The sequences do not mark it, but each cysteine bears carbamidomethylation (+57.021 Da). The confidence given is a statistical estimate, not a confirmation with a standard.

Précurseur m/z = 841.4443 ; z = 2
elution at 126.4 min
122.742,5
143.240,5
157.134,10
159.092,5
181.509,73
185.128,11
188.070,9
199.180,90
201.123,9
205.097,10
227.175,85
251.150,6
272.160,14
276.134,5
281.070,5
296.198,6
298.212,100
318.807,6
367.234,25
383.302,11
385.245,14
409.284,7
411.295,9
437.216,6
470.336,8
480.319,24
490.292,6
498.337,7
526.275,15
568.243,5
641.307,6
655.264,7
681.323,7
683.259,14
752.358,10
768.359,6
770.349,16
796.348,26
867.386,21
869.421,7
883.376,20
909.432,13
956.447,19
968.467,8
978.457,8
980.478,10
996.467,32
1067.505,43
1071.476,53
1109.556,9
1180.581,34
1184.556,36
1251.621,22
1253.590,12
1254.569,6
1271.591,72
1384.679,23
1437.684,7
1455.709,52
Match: LIALSIDSVEDHLAW (confidence 0.99)
Theoretical neutral mass: 1680.8723 Da | Share of listed intensity explained: 61% | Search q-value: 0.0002 | From protein: Peroxiredoxin-6 (PRDX6, P30041) | Protein's organism: Homo sapiens
Ions assigned:
  205.10 y1
  276.13 y2
  526.28 y4
  641.31 y5
  770.35 y6
  869.42 y7
  956.45 y8
  1071.48 y9
  1184.56 y10
  1271.59 y11
  1384.68 y12
  1455.71 y13
  227.18 b2
  298.21 b3
  411.30 b4
  1253.59 y11-H2O
  1437.68 y13-H2O
  480.32 b5-H2O
  199.18 a2
  383.30 a4
  157.13 int(IA-CO)
  185.13 int(IA)
  201.12 int(LS)
  251.15 int(HL)
  272.16 int(ALS)
  385.25 int(IALS)
  437.22 int(DHLA)
  159.09 imm(W)

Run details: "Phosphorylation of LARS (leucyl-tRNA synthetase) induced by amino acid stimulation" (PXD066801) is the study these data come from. The sample comes from Homo sapiens. Conditions of this sample: strain: HEK293T; material: cells; genotype: overexpression of FLAG-tagged LARS; extract: anti-FLAG affinity purification, in-gel digest of LARS band. The digesting enzyme was trypsin. The instrument used was Orbitrap Eclipse.